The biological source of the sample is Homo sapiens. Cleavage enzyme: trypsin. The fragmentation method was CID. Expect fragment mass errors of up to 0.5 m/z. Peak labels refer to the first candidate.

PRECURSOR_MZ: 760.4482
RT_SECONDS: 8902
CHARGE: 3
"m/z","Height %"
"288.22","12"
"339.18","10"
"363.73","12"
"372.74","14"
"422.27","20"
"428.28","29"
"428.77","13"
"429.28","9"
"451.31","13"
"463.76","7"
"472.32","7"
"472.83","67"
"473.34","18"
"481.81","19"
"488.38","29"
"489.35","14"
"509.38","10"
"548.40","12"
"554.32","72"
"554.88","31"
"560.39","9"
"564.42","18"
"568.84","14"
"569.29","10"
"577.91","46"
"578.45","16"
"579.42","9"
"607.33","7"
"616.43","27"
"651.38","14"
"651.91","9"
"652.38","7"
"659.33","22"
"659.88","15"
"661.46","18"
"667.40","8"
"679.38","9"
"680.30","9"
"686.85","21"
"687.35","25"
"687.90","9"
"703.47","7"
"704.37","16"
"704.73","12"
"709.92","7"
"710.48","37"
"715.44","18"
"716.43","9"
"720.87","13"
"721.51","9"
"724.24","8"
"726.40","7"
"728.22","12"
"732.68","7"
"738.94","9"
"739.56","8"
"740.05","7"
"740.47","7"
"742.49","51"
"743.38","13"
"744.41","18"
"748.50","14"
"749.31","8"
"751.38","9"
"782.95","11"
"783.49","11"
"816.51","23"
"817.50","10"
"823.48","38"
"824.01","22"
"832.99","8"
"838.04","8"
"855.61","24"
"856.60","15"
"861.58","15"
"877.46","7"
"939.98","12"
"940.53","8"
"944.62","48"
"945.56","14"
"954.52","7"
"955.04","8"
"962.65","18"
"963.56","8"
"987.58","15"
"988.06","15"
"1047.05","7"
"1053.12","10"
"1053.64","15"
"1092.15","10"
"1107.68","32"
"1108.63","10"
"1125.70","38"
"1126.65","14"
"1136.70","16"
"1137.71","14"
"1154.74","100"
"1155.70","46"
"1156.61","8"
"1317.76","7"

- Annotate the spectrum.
  y_2 288.22 | y_4 488.38 | y_5 616.43 | y_6 715.44 | y_7 816.51 | y_8 944.62 | y_8²⁺ 472.83 | y_10 1154.74 | y_10²⁺ 577.91 | y_11 1317.76 | y_12²⁺ 709.92 | b_3 560.39 | b_4 661.46 | b_6 861.58 | b_7 962.65 | b_8 1125.70 | b_11²⁺ 732.68 | b_12²⁺ 782.95 | b_15²⁺ 939.98 | b_17²⁺ 1053.12 | b_8-H2O 1107.68 | b_13-H2O²⁺ 823.48 | y_6 isotope 716.43 | y_7 isotope 817.50 | y_8 isotope 945.56 | b_7 isotope 963.56 | b_8-H2O isotope 1108.63 | b_8 isotope 1126.65 | y_10 isotope 1155.70

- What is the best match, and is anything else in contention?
  - [TMTpro]-AIATTVTYPLQTVQSILR [0.99]